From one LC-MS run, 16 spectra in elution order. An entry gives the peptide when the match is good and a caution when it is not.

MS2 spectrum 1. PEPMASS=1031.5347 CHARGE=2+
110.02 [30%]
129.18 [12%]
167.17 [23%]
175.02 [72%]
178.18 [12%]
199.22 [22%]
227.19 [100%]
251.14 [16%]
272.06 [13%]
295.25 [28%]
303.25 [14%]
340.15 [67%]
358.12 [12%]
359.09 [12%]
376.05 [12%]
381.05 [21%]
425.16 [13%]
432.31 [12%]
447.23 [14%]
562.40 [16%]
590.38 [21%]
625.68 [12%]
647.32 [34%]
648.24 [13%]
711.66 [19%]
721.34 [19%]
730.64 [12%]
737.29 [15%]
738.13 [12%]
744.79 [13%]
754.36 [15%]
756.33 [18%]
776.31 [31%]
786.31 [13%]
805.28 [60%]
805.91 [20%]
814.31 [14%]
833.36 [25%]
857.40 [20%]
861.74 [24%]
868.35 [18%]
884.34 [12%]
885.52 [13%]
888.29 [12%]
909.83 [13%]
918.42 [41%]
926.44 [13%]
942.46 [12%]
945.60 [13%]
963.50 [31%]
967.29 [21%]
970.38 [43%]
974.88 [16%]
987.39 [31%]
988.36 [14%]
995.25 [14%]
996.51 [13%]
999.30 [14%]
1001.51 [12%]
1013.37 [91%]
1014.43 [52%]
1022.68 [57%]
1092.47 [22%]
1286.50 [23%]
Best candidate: ILILHADH[Carbamidomethyl]EQNASTSTVR 70%; else ILILH[Carbamidomethyl]ADHEQNASTSTVR 5%
The fragments leave the site open.
Ions assigned under the best match:
110.02 immonium H
175.02 y1+
199.22 a2+
227.19 b2+
340.15 b3+
358.12 y3-NH3+
425.16 a4+
562.40 a5+
590.38 b5+
721.34 y7+
776.31 b7+
805.28 y14++
861.74 y15++
918.42 y16++
942.46 a8+
963.50 y9+
970.38 b8+
974.88 y17++
1022.68 precursor-H2O++
1092.47 y10+
1286.50 y11+

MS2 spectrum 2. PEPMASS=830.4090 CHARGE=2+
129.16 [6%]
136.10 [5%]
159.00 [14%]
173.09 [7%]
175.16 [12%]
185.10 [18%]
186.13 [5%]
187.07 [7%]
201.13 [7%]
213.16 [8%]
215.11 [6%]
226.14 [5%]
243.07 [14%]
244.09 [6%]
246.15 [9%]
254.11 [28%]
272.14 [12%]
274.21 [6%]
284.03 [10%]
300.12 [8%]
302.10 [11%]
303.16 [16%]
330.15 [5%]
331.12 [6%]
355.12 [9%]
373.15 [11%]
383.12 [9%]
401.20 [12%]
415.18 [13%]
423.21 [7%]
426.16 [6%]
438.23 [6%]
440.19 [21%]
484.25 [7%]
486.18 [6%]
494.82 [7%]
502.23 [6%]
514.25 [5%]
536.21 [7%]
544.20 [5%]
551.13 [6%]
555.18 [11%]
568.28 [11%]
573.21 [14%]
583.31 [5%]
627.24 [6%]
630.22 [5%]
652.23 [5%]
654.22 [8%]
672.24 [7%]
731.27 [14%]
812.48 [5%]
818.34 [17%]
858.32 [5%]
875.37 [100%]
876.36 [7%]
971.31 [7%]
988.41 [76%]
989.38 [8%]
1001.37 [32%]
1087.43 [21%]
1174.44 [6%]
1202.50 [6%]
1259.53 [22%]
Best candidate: ASLEGDVLGSYQHGAR 99%
Explained intensity: 65%
Peptide ends: one end was not made by the enzyme
Ions assigned:
136.10 immonium Y
159.00 b2+
175.16 y1+
246.15 y2+
254.11 b3-H2O+
272.14 b3+
303.16 y3+
373.15 a4+
383.12 b4-H2O+
401.20 b4+
423.21 y4-NH3+
438.23 y8++
440.19 y4+ or b5-H2O+
494.82 y9++
544.20 y10++
555.18 b6-H2O+
568.28 y5+
573.21 b6+
630.22 y12++
654.22 b7-H2O+
672.24 b7+
731.27 y6+
818.34 y7+
858.32 y8-NH3+
875.37 y8+
876.36 y8+ isotope
988.41 y9+
989.38 y9+ isotope
1087.43 y10+
1259.53 y12+

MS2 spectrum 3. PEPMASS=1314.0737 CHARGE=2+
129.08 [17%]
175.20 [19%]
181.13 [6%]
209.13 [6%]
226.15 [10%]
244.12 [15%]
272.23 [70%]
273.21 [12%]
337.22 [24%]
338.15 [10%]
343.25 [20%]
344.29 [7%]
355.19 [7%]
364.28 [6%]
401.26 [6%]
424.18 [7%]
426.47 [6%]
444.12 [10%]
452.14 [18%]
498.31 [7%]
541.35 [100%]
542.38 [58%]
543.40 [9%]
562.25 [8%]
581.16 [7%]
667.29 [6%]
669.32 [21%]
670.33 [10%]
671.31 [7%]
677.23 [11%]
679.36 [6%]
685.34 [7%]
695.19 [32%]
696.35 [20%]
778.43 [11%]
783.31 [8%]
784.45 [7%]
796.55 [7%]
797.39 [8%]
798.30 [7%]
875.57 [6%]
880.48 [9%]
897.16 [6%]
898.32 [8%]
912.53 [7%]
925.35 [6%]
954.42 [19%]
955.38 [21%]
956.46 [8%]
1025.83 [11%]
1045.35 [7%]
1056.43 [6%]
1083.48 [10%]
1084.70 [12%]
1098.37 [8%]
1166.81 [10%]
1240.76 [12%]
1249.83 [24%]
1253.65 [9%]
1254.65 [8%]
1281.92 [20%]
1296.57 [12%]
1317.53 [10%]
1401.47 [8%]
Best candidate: QPQ[Deamidated]DKDTMFAFSM[Oxidation]EGNNQPTAPR 90%
Explained intensity: 46%
Ions assigned:
175.20 y1+
209.13 b2-NH3+
226.15 b2+
272.23 y2+
337.22 b3-H2O+
343.25 y3+
355.19 b3+
452.14 b4-H2O+
541.35 y5+
581.16 b5-NH3+
669.32 y6+
670.33 y6+ isotope
685.34 a6+
695.19 b6-H2O+
783.31 y7+
797.39 b7-NH3+
880.48 y8-NH3+
954.42 y9+
1083.48 y10+
1317.53 y12+

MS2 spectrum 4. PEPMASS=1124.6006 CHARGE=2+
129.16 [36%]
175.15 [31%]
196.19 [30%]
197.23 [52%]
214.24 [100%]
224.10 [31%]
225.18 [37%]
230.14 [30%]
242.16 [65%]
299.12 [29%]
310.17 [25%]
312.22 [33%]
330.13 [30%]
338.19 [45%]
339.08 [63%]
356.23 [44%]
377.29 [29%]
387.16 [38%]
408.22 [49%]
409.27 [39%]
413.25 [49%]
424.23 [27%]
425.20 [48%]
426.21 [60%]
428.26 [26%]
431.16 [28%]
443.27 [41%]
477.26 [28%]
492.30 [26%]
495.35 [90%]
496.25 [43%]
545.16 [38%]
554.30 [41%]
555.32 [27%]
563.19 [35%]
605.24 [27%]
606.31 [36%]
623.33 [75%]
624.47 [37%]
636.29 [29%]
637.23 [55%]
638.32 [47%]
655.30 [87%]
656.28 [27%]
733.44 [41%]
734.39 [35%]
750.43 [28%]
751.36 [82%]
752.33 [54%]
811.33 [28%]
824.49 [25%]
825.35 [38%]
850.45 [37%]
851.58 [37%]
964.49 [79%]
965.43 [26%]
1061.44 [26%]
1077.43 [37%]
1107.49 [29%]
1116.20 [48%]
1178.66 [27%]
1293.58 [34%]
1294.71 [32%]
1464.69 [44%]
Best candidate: QINSQTLGLDTLNVQQK[Carbamidomethyl]YK 90%
Explained intensity: 49%
Ions assigned:
129.16 y1-H2O+
214.24 a2+
224.10 b2-H2O+
225.18 b2-NH3+
242.16 b2+
310.17 y2+
338.19 b3-H2O+
356.23 b3+
425.20 b4-H2O+
426.21 b4-NH3+
443.27 b4+
477.26 y3-H2O+
495.35 y3+
554.30 b5-NH3+
623.33 y4+
624.47 y4+ isotope
655.30 b6-NH3+
656.28 b6-NH3+ isotope
733.44 y5-H2O+
751.36 y5+
824.49 b8-H2O+
850.45 y6+
964.49 y7+
965.43 y7+ isotope
1178.66 y9+
1293.58 y10+
1294.71 y10+ isotope

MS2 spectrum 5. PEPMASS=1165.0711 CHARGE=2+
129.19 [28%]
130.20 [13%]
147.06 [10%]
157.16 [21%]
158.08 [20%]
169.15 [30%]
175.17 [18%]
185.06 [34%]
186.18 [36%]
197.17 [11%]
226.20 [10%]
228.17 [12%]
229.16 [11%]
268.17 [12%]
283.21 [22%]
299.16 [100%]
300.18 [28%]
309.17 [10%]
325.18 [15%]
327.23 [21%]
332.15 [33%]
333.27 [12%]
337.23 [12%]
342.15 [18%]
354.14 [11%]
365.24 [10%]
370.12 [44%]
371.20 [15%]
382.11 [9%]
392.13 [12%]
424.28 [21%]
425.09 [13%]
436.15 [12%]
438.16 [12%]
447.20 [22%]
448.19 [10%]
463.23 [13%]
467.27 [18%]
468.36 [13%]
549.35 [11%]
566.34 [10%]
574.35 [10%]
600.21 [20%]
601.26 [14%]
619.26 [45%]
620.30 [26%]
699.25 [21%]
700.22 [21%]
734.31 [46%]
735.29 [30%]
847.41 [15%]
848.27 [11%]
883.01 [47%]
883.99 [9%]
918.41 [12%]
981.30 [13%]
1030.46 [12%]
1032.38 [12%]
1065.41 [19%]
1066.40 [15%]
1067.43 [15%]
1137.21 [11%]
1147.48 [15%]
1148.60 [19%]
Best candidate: ALNAPVPMYAHVSMIN[Deamidated]GDDGKK 98%
Explained intensity: 41%
Ions assigned:
147.06 y1+
157.16 a2+
185.06 b2+
299.16 b3+
332.15 y3+
342.15 a4+
370.12 b4+
371.20 b4+ isotope
447.20 y4+
467.27 b5+
549.35 b6-NH3+
566.34 b6+
619.26 y6+
734.31 y7+
847.41 y8+
1065.41 y10+
1066.40 y10+ isotope
1147.48 b11-H2O+ or y11-NH3+
1148.60 b11-NH3+

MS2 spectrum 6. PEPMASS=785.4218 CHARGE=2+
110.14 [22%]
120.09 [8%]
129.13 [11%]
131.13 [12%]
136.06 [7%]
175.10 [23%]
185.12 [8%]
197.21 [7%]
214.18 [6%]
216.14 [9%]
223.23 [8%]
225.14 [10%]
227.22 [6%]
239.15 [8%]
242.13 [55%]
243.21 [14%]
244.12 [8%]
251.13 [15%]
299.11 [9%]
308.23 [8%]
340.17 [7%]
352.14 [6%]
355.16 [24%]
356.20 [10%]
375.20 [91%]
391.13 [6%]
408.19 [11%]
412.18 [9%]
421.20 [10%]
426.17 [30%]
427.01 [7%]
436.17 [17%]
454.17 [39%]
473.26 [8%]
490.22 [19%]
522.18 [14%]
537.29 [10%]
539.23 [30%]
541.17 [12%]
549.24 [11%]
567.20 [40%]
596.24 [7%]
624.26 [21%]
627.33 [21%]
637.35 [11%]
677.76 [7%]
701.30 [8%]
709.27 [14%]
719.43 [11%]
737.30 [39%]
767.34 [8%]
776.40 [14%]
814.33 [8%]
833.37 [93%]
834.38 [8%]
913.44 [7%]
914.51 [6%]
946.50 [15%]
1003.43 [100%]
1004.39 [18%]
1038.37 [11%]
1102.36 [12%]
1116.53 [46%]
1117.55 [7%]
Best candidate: GGTTHLGLPVFN[Deamidated]TVR 99%
Explained intensity: 64%
Ions assigned:
110.14 immonium H
120.09 immonium F
175.10 y1+
216.14 b3+
299.11 b4-H2O+
375.20 y3+
426.17 a5+
436.17 b5-H2O+
454.17 b5+
490.22 y4+
539.23 a6+
549.24 b6-H2O+
567.20 b6+
596.24 a7+
624.26 b7+
627.33 y11++
637.35 y5+
677.76 y12++
737.30 b8+
776.40 precursor-H2O++
833.37 y7+
946.50 y8+
1003.43 y9+
1004.39 y9+ isotope
1116.53 y10+
1117.55 y10+ isotope

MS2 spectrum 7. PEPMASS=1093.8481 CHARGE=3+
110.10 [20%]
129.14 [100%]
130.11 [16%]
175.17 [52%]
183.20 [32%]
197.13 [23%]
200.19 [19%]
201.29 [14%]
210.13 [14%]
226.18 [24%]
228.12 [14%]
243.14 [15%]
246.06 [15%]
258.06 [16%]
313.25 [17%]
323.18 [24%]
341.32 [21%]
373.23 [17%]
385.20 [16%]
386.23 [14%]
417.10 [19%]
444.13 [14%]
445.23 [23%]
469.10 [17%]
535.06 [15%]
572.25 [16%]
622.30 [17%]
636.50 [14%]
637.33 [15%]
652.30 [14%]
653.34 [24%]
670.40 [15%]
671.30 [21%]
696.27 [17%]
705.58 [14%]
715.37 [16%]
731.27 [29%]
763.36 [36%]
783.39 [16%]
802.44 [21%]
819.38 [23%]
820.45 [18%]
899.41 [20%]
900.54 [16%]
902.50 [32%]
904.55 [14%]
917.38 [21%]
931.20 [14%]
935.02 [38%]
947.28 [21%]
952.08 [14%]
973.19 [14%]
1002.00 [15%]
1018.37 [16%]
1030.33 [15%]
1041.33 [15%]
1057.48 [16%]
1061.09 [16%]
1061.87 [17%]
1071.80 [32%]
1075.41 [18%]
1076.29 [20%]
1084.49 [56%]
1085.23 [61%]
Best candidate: KVLAGNLFGEEDHPQYEQGM[Oxidation]SEAQWIER as its M+2 isotope 85%; else KVLAGNLFGEEDHPQ[Deamidated]YEQGM[Oxidation]SEAQWIER as its M+1 isotope 10%; else KVLAGNLFGEEDHPQYEQ[Deamidated]GM[Oxidation]SEAQWIER as its M+1 isotope 5%
A deamidated peptide is hard to tell from a heavier isotope of the unmodified one.
Explained intensity: 17%
Ions assigned under the best match:
110.10 immonium H
175.17 y1+
200.19 a2+
210.13 b2-H2O+
228.12 b2+
313.25 a3+
341.32 b3+
731.27 y5+
802.44 y6+
1018.37 y8+
1057.48 b19++

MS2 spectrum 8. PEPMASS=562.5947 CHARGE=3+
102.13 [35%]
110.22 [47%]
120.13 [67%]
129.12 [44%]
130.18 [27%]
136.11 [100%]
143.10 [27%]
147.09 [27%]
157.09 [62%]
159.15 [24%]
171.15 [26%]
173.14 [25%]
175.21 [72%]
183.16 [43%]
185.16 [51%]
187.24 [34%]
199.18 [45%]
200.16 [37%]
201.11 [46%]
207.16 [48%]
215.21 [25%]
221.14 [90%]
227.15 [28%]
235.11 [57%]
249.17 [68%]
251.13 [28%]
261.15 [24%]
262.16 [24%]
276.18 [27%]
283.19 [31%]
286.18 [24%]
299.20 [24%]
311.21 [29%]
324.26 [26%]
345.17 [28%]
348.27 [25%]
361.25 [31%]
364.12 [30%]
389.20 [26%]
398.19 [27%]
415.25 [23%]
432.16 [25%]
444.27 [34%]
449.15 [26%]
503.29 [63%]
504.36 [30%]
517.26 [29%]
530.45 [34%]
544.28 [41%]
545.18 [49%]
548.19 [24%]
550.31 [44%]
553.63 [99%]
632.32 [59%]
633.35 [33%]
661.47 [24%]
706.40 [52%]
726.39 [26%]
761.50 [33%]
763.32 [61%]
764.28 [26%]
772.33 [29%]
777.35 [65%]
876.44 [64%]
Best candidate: ALTFC[Carbamidomethyl]EAEMENLTR as its M+1 isotope 99%
Explained intensity: 22%
Ions assigned:
120.13 immonium F
157.09 a2+ or y1-H2O+
175.21 y1+
185.16 b2+
276.18 y2+
286.18 b3+
389.20 y3+
415.25 b4-H2O+
503.29 y4+
632.32 y5+
763.32 y6+
764.28 y6+ isotope

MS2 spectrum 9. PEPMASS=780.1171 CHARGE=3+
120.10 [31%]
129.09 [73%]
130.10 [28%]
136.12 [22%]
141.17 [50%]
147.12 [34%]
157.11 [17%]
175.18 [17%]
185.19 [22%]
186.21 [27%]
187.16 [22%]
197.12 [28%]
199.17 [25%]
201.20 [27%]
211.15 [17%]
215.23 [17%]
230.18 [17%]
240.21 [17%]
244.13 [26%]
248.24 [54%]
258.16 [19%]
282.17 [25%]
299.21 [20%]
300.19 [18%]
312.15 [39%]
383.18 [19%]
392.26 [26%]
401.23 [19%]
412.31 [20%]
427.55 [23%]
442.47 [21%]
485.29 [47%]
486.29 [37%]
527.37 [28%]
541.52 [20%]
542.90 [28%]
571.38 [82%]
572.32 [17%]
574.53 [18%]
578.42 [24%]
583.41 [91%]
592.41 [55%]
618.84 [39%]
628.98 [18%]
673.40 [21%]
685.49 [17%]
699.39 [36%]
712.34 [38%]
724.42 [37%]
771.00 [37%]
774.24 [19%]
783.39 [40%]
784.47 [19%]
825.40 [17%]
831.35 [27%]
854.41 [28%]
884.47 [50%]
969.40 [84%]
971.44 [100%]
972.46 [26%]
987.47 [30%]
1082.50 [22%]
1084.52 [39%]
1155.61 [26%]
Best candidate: K[Carbamidomethyl]LLDNAAADLTAISGQKPLITK 70%; else [Carbamidomethyl]-KLLDNAAADLTAISGQKPLITK 15%
The fragments leave the site open.
Ions assigned under the best match:
129.09 y1-H2O+
147.12 y1+
230.18 y2-H2O+
248.24 y2+
282.17 b2-NH3+
299.21 b2+
392.26 b7++
412.31 b3+
485.29 b9++
527.37 b4+
542.90 y10++ or y16+++
571.38 y5+
572.32 y5+ isotope
578.42 y11++
583.41 b11-H2O++
592.41 b11++
618.84 b12-H2O++
628.98 y12++
685.49 y13++
699.39 y6+
712.34 b6+
774.24 precursor-H2O+++
783.39 b7+
784.47 b7+ isotope
854.41 b8+
884.47 y8+
969.40 b9+
971.44 y9+
972.46 y9+ isotope
1082.50 b10+
1084.52 y10+
1155.61 y11+

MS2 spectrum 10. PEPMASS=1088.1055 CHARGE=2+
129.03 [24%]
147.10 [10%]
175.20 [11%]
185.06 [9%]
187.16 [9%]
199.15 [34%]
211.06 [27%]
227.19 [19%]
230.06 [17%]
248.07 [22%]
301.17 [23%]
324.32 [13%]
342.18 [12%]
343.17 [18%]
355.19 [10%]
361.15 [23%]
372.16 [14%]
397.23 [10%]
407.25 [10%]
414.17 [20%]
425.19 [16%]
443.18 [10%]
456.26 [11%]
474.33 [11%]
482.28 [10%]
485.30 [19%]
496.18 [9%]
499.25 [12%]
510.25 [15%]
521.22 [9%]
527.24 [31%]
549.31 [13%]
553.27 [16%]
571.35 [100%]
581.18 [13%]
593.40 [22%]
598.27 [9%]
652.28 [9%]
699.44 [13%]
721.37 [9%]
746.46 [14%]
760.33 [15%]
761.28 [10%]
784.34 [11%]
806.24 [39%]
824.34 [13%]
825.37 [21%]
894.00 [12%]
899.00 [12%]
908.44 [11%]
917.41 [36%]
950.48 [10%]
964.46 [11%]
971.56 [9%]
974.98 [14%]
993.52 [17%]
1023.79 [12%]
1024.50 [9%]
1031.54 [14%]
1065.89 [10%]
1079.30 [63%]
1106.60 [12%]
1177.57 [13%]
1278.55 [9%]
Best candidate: unassigned

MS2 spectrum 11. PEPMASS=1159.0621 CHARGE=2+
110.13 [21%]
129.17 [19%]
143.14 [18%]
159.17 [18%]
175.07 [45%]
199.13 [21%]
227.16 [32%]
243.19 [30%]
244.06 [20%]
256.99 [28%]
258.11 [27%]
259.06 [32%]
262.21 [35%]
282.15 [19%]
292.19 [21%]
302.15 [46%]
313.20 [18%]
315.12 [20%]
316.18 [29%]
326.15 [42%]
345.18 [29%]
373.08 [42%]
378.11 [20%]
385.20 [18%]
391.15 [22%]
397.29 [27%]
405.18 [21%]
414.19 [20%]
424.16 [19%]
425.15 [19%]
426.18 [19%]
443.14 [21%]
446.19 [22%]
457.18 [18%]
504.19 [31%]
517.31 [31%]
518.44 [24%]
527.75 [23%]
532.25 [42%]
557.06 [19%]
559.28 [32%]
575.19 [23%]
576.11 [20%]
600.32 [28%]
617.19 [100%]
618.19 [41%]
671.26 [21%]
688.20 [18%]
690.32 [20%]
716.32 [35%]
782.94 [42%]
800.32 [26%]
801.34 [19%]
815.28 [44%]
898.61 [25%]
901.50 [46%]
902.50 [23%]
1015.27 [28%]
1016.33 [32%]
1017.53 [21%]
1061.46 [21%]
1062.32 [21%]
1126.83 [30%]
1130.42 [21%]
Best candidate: GIMAWEPGHLVYM[Oxidation]VVPEESR as its M+1 isotope 98%
Explained intensity: 32%
Ions assigned:
110.13 immonium H
143.14 a2+
159.17 immonium W
175.07 y1+
262.21 y2+
302.15 b3+
345.18 a4+
373.08 b4+
391.15 y3+
559.28 b5+
600.32 y5-NH3+
617.19 y5+
618.19 y5+ isotope
688.20 b6+
716.32 y6+
815.28 y7+

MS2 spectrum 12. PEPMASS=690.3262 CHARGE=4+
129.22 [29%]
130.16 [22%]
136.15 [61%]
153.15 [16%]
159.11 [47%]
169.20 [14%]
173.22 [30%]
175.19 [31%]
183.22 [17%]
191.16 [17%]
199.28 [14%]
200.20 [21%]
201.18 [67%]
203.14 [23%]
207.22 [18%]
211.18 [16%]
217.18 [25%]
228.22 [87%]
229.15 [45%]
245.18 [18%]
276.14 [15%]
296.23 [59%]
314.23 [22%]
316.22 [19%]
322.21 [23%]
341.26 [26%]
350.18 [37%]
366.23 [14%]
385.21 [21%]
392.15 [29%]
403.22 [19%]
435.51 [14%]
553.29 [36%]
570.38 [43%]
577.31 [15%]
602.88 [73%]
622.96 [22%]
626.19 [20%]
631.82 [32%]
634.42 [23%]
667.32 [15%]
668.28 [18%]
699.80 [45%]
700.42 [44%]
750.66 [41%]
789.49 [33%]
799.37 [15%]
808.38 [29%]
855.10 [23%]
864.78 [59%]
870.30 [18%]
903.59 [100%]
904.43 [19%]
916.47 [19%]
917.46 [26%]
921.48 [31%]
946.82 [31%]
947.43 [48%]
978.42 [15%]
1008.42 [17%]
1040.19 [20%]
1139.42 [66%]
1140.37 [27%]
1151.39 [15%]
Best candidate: LSIMAYWSPMYFKPGDSDDHQLR as its M+1 isotope 99%
Explained intensity: 46%
Ions assigned:
136.15 immonium Y
159.11 immonium W
173.22 a2+
175.19 y1+
183.22 b2-H2O+
201.18 b2+
296.23 b3-H2O+
314.23 b3+
553.29 y4+
570.38 y14+++ or y10++
602.88 y15+++
631.82 y16+++
634.42 y11++
668.28 y5+
789.49 y13++
855.10 y14++
870.30 y7+
903.59 y15++
947.43 y16++
1040.19 y17++
1139.42 y10+
1140.37 y10+ isotope

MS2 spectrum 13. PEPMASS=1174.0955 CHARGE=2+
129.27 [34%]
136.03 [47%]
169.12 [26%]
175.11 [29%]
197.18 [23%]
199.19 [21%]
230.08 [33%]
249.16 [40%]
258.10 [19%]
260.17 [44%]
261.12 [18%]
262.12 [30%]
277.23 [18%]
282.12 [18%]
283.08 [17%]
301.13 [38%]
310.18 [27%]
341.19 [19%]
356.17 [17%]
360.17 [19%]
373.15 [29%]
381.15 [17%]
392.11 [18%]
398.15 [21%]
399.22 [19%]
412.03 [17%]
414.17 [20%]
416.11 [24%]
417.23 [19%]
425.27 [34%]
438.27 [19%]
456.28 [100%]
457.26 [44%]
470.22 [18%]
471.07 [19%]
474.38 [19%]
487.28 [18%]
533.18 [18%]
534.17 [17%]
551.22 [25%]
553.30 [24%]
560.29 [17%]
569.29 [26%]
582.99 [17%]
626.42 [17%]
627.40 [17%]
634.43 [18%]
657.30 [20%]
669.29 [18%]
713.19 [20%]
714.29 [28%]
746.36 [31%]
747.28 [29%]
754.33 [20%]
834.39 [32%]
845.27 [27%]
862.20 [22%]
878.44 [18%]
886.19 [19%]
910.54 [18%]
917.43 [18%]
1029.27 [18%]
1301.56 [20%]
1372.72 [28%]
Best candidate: YLDNADAVLAMYHDQGLPVLK as its M+1 isotope 90%
Explained intensity: 31%
Ions assigned:
129.27 y1-H2O+
249.16 a2+
260.17 y2+
277.23 b2+
341.19 y3-H2O+
392.11 b3+
438.27 y4-H2O+
456.28 y4+
560.29 b5-NH3+
569.29 y5+
626.42 y6+
746.36 b7-NH3+
754.33 y7+
834.39 a8+
845.27 b8-NH3+
862.20 b8+

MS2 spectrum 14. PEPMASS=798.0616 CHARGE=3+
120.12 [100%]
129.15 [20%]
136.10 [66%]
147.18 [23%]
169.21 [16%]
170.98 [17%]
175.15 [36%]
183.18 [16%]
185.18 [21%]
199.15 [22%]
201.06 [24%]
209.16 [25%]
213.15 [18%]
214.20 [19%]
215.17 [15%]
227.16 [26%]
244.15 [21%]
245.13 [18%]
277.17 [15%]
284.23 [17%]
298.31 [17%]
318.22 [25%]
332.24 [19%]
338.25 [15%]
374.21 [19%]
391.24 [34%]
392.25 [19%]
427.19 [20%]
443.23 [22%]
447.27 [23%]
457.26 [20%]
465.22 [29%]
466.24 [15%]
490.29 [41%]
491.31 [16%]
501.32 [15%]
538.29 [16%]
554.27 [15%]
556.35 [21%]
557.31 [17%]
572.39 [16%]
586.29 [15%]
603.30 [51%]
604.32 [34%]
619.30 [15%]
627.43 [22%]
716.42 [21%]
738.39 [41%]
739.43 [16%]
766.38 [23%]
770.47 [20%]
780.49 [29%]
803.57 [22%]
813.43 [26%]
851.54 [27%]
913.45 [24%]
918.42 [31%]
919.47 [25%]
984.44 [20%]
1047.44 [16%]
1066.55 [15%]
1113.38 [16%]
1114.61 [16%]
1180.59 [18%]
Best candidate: AHELDEAFAEVTDLIYQN[Deamidated]GKK 95%
Explained intensity: 33%
Ions assigned:
120.12 immonium F
129.15 y1-H2O+
136.10 immonium Y
147.18 y1+
209.16 b2+
332.24 y3+
338.25 b3+
447.27 y4+
457.26 b8++
538.29 a5+
738.39 y6+
739.43 y6+ isotope
766.38 b7+
851.54 y7+
913.45 b8+
984.44 b9+
1180.59 y10+

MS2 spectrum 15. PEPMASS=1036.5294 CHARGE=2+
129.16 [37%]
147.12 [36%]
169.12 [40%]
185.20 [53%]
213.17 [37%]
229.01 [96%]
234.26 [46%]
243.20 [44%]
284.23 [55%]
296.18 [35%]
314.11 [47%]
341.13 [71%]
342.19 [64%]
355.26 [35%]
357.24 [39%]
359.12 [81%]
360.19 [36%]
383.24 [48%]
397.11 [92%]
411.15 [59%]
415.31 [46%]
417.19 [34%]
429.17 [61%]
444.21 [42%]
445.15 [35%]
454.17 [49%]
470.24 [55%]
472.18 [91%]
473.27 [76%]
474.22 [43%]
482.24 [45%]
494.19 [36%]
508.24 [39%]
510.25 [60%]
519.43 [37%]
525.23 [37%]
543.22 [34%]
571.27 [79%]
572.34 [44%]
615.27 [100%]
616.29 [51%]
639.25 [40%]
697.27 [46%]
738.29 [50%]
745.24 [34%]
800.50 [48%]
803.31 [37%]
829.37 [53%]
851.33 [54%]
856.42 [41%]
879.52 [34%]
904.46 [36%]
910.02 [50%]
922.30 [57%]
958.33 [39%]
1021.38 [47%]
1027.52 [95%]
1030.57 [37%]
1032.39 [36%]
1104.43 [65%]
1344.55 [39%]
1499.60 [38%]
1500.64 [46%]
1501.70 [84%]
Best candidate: [Delta:H(2)C(2)]-SDLSADINEHLIVELYSK 90%
Explained intensity: 30%
Ions assigned:
147.12 y1+
229.01 b2+
234.26 y2+
314.11 a3+
397.11 y3+
411.15 b4-H2O+
429.17 b4+
482.24 b5-H2O+
510.25 y4+
615.27 b6+
616.29 b6+ isotope
639.25 y5+
738.29 y6+
851.33 y7+
1027.52 precursor-H2O++
1344.55 y11+

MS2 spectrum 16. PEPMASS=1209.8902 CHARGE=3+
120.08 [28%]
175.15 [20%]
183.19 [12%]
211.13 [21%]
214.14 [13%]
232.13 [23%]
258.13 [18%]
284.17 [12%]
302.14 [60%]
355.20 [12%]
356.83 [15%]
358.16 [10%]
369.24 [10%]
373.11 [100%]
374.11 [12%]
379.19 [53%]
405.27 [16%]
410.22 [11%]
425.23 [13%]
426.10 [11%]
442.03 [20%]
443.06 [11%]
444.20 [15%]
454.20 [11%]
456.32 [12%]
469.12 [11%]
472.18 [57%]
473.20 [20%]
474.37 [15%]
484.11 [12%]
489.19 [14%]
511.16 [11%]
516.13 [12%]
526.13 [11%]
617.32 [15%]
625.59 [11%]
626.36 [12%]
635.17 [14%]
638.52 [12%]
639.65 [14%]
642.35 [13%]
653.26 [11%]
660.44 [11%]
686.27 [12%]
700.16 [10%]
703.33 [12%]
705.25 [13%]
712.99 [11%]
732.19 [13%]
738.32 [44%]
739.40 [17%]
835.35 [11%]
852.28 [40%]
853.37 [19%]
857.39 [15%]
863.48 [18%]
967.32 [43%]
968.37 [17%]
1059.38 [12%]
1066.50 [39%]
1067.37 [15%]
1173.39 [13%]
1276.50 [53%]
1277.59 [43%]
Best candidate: DDAAVYDLGN[Deamidated]GTSIISTTDFFM[Oxidation]PIVDNPFDFGR 65%; else DDAAVYDLGNGTSIISTTDFFM[Oxidation]PIVDNPFDFGR as its M+1 isotope 15%
Ions assigned under the best match:
120.08 immonium F
175.15 y1+
214.14 y2-H2O+
232.13 y2+
302.14 b3+
355.20 b4-H2O+
373.11 b4+
374.11 b4+ isotope
379.19 y3+
444.20 a5+
454.20 b5-H2O+
472.18 b5+
473.20 b5+ isotope
617.32 b6-H2O+
635.17 b6+
732.19 b7-H2O+
738.32 y6+
739.40 y6+ isotope
835.35 y7-NH3+ or a8+
852.28 y7+
853.37 y7+ isotope
863.48 b8+
967.32 y8+ or y16++
1066.50 y9+
1067.37 y9+ isotope
1276.50 y11+
1277.59 y11+ isotope

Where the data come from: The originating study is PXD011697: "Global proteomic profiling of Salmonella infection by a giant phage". Derived from Salmonella phage SPN3US. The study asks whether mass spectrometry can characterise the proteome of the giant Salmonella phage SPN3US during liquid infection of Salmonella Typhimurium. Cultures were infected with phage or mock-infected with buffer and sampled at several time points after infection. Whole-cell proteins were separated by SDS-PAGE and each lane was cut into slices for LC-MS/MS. Sample details: material: cells; medium: M9CA medium with glucose. enzyme=trypsin. The measurements were made on Orbitrap Fusion Lumos. Low-resolution MS/MS; allow 0.5 m/z on fragment masses.